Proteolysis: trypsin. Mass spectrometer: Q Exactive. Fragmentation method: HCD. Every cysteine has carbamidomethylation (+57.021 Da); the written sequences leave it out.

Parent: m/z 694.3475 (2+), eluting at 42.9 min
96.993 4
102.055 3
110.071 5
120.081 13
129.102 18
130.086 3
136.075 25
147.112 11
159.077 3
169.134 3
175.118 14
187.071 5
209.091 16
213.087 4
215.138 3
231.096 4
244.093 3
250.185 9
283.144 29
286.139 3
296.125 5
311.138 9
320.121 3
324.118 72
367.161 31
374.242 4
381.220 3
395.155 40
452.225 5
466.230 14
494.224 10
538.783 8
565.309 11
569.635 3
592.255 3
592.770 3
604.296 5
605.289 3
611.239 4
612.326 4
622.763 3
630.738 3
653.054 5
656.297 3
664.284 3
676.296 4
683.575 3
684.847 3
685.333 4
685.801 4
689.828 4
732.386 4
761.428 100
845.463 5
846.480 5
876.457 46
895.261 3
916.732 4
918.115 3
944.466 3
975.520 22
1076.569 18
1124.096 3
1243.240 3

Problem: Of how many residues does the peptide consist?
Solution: Length: 12 residues.

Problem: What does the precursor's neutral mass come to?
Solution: Using (m/z − 1.00728) × 2, the mass is 1386.680 Da.

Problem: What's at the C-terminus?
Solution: R (arginine).

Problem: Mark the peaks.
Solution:
y(6) 761.428
b(3)-H2O 324.118
y(7) 876.457
b(4)-H2O 395.155
immonium Y 136.075
y(8) 975.520
b(2)-H2O 209.091
y(1) 175.118
y(4) 565.309
b(5)-H2O 494.224
y(3) 452.225
int(DA) 187.071
int(PD) 213.087
parent-H2O++ 685.333
y(6)++ 381.220
a(1) 102.055
int(DA-CO) 159.077
int(DAV) 286.139

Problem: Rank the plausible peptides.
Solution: EPDAVDPVLNYR
Match probability: 0.99
Alternatives: n/a